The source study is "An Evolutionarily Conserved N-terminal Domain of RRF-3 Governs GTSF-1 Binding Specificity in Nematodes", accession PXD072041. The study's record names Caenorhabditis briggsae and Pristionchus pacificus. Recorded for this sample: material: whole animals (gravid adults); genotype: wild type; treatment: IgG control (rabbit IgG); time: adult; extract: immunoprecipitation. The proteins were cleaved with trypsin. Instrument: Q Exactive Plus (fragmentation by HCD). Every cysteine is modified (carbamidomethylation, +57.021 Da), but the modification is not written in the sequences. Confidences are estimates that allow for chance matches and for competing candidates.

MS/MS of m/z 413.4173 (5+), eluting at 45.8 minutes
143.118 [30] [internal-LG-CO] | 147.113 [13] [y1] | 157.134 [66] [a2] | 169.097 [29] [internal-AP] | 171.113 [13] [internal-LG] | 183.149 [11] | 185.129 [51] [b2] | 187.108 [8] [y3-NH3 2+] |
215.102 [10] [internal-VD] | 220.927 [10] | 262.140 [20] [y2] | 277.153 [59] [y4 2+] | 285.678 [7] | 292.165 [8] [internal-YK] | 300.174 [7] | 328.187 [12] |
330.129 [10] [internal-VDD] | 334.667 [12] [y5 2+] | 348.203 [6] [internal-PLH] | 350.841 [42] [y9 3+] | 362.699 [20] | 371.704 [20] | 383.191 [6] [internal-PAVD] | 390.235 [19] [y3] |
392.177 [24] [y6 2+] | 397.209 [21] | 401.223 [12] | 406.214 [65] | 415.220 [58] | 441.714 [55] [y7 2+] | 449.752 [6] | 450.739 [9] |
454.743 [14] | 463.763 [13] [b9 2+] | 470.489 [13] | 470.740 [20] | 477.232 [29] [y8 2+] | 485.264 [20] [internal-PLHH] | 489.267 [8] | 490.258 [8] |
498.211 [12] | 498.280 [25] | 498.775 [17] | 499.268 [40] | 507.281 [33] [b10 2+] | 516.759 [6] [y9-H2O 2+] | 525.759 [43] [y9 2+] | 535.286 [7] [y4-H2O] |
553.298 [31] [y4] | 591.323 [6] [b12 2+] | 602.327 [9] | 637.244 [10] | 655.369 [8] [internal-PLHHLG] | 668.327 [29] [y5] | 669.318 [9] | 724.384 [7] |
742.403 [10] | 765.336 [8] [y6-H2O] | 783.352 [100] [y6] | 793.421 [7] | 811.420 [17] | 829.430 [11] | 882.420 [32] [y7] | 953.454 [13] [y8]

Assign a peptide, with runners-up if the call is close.
IAPLHHLGSSPAVDDYKDK
Confidence: 0.99

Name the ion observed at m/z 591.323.
mz=591.323; ion=b12 2+; description=the first 12 residues (IAPLHHLGSSPA), charge 2+

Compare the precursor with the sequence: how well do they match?
We calculate m/z 413.4169, so the error is +0.9 ppm.

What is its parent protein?
Uncharacterized protein (WBGene00098367, A0A2A6C6W1, Pristionchus pacificus), residues 1652 to 1670.

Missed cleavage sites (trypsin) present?
Missed cleavage count: 1; located after K17.